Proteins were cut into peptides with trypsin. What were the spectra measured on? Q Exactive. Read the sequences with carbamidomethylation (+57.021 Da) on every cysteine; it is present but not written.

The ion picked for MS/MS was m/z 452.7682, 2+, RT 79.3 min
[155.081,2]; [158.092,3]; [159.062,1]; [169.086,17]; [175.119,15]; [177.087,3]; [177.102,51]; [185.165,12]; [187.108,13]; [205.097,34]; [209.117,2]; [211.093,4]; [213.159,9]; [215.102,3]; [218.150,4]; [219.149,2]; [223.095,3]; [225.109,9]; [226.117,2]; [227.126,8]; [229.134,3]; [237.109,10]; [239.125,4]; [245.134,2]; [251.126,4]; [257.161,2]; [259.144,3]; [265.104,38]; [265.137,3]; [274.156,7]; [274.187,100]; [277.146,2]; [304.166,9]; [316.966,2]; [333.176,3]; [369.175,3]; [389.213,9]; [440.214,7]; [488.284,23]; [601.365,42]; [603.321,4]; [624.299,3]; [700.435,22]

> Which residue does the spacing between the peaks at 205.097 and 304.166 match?
The separation is 99.069, consistent with valine (V) at residue mass 99.068.

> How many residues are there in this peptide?
8 residues long.

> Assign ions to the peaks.
175.119 (y1 +R), 274.187 (y2 +V), 389.213 (y3 +D), 488.284 (y4 +V), 601.365 (y5 +L), 700.435 (y6 +V), 205.097 (b2 +GF), 304.166 (b3 +V), 158.092 (y1-NH3), 257.161 (y2-NH3), 177.102 (a2), 185.165 (int(VL-CO)), 187.108 (int(VD-CO)), 213.159 (int(VL)), 215.102 (int(VD))

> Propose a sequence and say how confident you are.
GFVLVDVR, 99%

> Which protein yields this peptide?
Rhodanese-like sulfurtransferase (NITMOv2_0151, A0A0K2G6J1, Nitrospira moscoviensis), residues 50 to 57; number of other genes with the same peptide: 1.

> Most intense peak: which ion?
The ion y2 gives the peak at m/z 274.187; it corresponds to the last 2 residues (VR), charge 1+.

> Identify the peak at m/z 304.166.
The peak at m/z 304.166 is assigned to b3, which represents the first 3 residues (GFV), charge 1+.

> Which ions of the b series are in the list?
b2 and b3.